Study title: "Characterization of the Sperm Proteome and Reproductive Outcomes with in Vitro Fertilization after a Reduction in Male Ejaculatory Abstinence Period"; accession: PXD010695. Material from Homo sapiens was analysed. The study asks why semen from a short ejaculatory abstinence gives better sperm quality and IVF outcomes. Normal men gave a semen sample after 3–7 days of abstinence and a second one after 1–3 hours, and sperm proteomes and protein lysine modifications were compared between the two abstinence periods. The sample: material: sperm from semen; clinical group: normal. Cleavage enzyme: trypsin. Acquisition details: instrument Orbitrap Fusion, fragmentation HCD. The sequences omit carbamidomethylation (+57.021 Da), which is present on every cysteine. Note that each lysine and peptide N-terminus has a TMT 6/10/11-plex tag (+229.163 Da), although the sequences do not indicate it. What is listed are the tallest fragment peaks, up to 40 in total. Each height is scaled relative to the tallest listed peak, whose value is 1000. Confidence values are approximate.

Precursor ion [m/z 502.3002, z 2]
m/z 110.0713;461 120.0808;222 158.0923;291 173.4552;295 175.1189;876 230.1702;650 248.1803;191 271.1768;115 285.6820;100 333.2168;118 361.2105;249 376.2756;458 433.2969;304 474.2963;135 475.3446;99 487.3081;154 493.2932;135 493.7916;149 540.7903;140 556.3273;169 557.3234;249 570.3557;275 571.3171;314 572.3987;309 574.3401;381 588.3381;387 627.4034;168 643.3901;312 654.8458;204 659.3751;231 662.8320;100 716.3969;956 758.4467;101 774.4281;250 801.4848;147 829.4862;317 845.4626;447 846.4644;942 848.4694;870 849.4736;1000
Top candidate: MINAGLR [99%]
Modified residues: only the fixed ones | Calculated mass: 1002.5847 Da | Mass error: +1.1 ppm | Explained intensity: 41% | Protein match: Dynein axonemal heavy chain 7 (DNAH7, Q8WXX0) | Position in protein: 1283-1289 | Precursor neutral mass: 1002.586 Da | Order not shown by the fragments: none
Peak identities:
- y1-NH3, 158.0923
- y1, 175.1189
- cleaved tag, 230.1702
- y2-NH3, 271.1768
- a1, 333.2168
- b1, 361.2105
- b2, 474.2963
- precursor-H2O^2+, 493.2932
- precursor-NH3^2+, 493.7916
- b3-NH3, 571.3171
- b3, 588.3381
- y6, 643.3901
- b4, 659.3751
- b5, 716.3969
- a6, 801.4848
- b6, 829.4862